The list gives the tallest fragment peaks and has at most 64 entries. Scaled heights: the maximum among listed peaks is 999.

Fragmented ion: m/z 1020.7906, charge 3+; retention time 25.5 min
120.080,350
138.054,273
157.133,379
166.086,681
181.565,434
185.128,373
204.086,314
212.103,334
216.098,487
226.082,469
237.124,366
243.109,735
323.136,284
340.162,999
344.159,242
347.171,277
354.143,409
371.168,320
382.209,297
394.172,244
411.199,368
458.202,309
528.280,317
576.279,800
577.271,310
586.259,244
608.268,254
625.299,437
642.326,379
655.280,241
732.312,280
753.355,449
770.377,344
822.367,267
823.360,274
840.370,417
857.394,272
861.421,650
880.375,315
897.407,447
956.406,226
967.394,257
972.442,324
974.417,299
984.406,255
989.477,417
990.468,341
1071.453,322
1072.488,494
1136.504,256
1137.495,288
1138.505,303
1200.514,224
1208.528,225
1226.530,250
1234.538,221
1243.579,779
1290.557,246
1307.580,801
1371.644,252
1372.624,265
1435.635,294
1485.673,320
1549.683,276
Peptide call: LASQQNQSGPSGNNQNQGNM[Oxidation]QREPNQAF
Confidence in the match: very high, 99%
Calculated mass: 3059.3500 Da
Error: -0.0 ppm
Share of listed intensity explained: 64%
Backbone bonds with an ion: 13 of 27
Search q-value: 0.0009
Protein match: TAR DNA-binding protein 43 (TARDBP, Q13148)
Species: Homo sapiens
Specificity: one end was not made by the enzyme
Fragment ions:
120.080: immonium F
157.133: a2
166.086: y1
185.128: b2
212.103: PN internal
216.098: SQ internal
237.124: y2
243.109: QN internal
340.162: PNQ internal
344.159: SQQ internal
347.171: y3-H2O
371.168: QQN internal
382.209: b4-H2O
411.199: PNQA internal
458.202: SQQN internal
528.280: b5
576.279: y5
625.299: b6-NH3
642.326: b6
753.355: b7-NH3
770.377: b7
861.421: y7
897.407: b9-NH3
972.442: y8-NH3
989.477: y8
1136.504: y9
1137.495: y21-NH3++
1138.505: b12-NH3
1234.538: b23-NH3++
1243.579: y11-CH4SO
1290.557: y11-NH3
1307.580: y11
1371.644: y12-CH4SO
1435.635: y12
1485.673: y13-CH4SO
1549.683: y13

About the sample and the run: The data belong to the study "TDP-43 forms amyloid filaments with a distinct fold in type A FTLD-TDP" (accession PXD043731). The sample analysed here came from Homo sapiens. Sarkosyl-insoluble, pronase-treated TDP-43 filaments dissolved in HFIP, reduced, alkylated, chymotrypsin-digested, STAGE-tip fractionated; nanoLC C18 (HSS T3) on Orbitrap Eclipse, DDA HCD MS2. Protease for the digest: chymotrypsin. MS2 spectra: HCD, acquired on Orbitrap Eclipse.